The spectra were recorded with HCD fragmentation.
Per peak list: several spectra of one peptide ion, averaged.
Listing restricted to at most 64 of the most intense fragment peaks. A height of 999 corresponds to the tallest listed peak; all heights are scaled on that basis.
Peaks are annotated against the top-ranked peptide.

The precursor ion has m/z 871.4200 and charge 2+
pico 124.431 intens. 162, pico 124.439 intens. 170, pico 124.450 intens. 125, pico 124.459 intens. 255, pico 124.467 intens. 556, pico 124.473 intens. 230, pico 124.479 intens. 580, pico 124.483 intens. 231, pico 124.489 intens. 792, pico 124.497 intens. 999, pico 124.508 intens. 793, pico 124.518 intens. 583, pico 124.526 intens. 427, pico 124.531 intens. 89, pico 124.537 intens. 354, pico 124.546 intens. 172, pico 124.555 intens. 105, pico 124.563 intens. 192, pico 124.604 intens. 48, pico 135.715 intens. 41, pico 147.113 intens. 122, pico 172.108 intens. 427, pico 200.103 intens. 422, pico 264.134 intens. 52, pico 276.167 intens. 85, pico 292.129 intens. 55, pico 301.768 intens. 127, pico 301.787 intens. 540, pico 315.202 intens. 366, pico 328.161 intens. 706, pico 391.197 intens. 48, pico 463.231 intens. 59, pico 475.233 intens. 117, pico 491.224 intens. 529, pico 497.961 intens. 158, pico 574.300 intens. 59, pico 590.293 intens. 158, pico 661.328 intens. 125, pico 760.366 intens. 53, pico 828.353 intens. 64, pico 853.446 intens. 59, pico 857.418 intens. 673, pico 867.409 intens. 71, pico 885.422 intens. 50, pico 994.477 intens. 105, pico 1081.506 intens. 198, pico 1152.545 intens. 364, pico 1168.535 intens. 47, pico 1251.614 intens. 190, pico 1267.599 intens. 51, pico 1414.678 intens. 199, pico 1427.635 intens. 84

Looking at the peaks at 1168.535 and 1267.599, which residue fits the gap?
Gap 99.064: valine (V), residue mass 99.068.

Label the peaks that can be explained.
- y1 +K, 147.113
- y3 +PA, 315.202
- y4 +C(+57.02), 475.233
- y5 +V, 574.300
- y7 +GE, 760.366
- y8 +P, 857.418
- y9 +H, 994.477
- y10 +S, 1081.506
- y11 +A, 1152.545
- y12 +V, 1251.614
- y13 +Y, 1414.678
- b2 +(+57.02)-AA, 200.103
- b3 +Q, 328.161
- b4 +Y, 491.224
- b5 +V, 590.293
- b6 +A, 661.328
- b8 +SH, 885.422
- b11 +PGE, 1168.535
- b12 +V, 1267.599
- b13 +C(+57.02), 1427.635
- b8-H2O, 867.409
- a2, 172.108
- a4, 463.231
- int QYV, 391.197

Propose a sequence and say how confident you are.
(+57.02)-AAQYVASHPGEVC(+57.02)PAK (secure)

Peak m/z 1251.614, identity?
Ion: y12. m/z: 1251.614. Corresponds to the last 12 residues (VASHPGEVCPAK), charge 1+.